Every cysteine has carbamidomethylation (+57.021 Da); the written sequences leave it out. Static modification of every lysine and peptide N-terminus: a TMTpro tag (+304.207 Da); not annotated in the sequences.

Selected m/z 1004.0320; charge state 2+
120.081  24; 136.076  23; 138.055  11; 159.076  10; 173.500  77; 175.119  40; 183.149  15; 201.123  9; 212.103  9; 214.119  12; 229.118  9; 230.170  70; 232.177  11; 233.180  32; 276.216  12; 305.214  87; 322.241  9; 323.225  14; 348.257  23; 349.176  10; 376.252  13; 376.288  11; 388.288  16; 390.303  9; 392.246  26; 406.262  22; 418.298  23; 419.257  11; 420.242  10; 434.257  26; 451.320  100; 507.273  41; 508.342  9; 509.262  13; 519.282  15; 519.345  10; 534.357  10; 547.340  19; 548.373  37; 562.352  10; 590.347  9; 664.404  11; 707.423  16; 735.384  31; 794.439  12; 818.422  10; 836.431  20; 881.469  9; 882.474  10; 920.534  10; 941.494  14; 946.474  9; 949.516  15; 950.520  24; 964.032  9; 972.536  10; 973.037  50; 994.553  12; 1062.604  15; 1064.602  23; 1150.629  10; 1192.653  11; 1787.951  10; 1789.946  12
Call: SDLDTLLSM[+15.9949]EMK (likely, 65%); SDLDTLLSMEM[+15.9949]K (long shot, 30%)
The doubt is over which residue is modified.
Observed mass: 2006.049 Da
Peaks accounted for, assuming the first: y1 = 451.320; cleaved tag = 305.214; b2 = 507.273; b4 = 735.384; b1 = 392.246; b5 = 836.431; b6 = 949.516; b7 = 1062.604; y6-CH4SO = 994.553; y4-CH4SO = 794.439; b5-H2O = 818.422; y5-CH4SO 13C = 882.474; y5-CH4SO = 881.469

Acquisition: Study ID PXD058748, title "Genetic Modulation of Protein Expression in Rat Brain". The analysed material came from Rattus norvegicus. Recorded for this sample: material: whole brain. Digestion was done with trypsin. MS instrument: Orbitrap Fusion | fragmentation: HCD.